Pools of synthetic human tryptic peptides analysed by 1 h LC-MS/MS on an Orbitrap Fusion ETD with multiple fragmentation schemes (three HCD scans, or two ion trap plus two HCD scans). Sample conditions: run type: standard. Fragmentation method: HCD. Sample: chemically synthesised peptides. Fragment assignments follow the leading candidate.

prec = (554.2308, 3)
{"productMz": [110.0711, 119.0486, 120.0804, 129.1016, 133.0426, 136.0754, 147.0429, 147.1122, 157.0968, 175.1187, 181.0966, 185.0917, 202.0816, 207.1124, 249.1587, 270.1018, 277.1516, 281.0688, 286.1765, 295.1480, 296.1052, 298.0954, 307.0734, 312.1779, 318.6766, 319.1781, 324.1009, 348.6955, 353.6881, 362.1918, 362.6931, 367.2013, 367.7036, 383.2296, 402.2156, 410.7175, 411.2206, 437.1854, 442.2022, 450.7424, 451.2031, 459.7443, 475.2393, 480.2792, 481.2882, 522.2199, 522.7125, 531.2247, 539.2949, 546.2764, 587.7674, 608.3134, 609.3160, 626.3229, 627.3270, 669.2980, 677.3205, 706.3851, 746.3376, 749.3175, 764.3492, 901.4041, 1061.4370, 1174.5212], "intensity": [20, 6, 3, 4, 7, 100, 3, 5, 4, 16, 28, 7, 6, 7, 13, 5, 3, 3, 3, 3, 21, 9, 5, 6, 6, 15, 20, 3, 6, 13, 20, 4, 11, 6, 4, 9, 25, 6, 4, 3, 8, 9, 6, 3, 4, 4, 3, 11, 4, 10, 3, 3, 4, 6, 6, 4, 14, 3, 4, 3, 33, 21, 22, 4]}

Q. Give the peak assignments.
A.
mz,ion
175.1187,y1 +R
312.1779,y2 +H
475.2393,y3 +Y
546.2764,y4 +A
677.3205,y5 +M
764.3492,y6 +S
901.4041,y7 +H
451.2031,y7^2+
1061.4370,y8 +C(+57.02)
531.2247,y8^2+
1174.5212,y9 +I
587.7674,y9^2+
669.2980,y10^2+ +Y
749.3175,y11^2+ +C(+57.02)
324.1009,b2 +YC(+57.02)
295.1480,y2-17
746.3376,y6-18
442.2022,y7-18^2+
522.2199,y8-18^2+
522.7125,y8-17^2+
296.1052,a2
270.1018,int C(+57.02)H-28
298.0954,int C(+57.02)H
437.1854,int C(+57.02)YI
110.0711,H immonium
133.0426,C(cam) immonium
136.0754,Y immonium

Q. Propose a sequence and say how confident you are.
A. {"YC(+57.02)YIC(+57.02)HSMAYHR": "99%"}